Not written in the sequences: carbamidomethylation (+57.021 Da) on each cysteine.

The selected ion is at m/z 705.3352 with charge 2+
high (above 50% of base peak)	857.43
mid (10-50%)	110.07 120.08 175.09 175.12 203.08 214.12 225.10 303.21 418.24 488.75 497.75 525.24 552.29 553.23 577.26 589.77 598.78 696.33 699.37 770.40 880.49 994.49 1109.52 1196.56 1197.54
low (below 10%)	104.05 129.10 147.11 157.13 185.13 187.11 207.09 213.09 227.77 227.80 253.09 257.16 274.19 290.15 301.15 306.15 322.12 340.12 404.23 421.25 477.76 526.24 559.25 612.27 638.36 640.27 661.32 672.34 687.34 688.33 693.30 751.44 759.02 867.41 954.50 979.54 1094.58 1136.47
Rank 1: GGVSDHSAFMFVR
Estimated confidence: confident
Mods: none | Mass error: +0.1 ppm | Matched intensity: 68% | Protein's organism: Mus musculus | Stretches of unproven order: G1-V3
Annotated peaks:
104.05 immonium M
110.07 immonium H
120.08 immonium F
175.12 y1
187.11 int. VS
207.09 int. HS-18
214.12 b3
225.10 int. HS
253.09 int. DH
257.16 y2-17
274.19 y2
301.15 b4
340.12 int. SDH
404.23 y3-17
421.25 y3
488.75 y8-18(2+)
497.75 y8(2+)
525.24 a6
552.29 y4
553.23 b6
589.77 y10-18(2+)
598.78 y10(2+)
612.27 a7
640.27 b7
693.30 b8-18
696.33 prec-18(2+)
699.37 y5
770.40 y6
857.43 y7
994.49 y8
1109.52 y9
1136.47 b11
1196.56 y10
Apparently also in the isolation window: MALDVEIATYRK (2+, m/z 705.38): y1 147.11, b2 203.08, y2 303.21, y5 638.36, y6 751.44, y7 880.49, y9 1094.58

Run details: Sample species: Mus musculus. Study of the PWK/PhJ mouse as a model of diet-induced steatohepatitis with cardiac dysfunction. Male and female mice housed at thermoneutral or room temperature were fed chow or Western diet, and liver and heart tissues were profiled by label-free proteomics. Recorded for this sample: strain: PWK/PhJ; material: heart. The digestion used trypsin. How were the spectra acquired? On Orbitrap Exploris 480, using HCD.